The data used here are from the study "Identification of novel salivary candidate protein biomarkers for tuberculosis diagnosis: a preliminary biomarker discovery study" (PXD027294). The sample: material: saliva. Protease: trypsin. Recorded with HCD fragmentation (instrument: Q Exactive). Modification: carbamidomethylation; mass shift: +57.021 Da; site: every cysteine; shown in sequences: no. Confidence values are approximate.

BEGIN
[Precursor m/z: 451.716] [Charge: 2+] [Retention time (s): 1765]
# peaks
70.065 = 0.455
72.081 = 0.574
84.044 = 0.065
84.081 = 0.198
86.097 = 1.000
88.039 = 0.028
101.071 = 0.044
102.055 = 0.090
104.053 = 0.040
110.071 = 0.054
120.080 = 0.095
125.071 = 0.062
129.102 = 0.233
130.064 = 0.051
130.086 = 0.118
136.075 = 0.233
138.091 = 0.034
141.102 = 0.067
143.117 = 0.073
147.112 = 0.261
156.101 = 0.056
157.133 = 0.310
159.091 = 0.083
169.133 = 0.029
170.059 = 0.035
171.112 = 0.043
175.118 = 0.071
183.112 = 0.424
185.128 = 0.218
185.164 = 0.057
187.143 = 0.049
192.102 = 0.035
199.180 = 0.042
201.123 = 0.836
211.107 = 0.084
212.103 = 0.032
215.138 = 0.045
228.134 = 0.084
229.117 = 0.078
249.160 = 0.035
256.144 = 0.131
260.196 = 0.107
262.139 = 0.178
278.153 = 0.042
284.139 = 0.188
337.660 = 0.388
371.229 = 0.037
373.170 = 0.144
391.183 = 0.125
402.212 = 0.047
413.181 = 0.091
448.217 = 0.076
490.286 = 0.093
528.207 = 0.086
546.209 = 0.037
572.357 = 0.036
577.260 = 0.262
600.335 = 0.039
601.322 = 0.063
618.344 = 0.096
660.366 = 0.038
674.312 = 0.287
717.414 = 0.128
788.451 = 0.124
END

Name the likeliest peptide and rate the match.
EVPWEDK
Certainty: 99%

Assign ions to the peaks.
{"P immonium": 70.065, "V immonium": 72.081, "E-H2O immonium": 84.044, "K-NH3 immonium": 84.081, "D immonium": 88.039, "a1": 102.055, "y1-H2O": 129.102, "y1-NH3": 130.086, "y1": 147.112, "W immonium": 159.091, "a2": 201.123, "b2-H2O": 211.107, "b2": 229.117, "int PW-CO": 256.144, "y2": 262.139, "int PW": 284.139, "y5++": 337.660, "y3-H2O": 373.170, "y3": 391.183, "int PWE": 413.181, "int PWED": 528.207, "y4": 577.260, "y5": 674.312}

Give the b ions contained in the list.
b2.

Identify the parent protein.
Cystatin-D (CST5, P28325), residues 125 to 131.

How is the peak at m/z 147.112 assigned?
Assignment for m/z 147.112: y1, i.e. the last residue (K), charge 1+.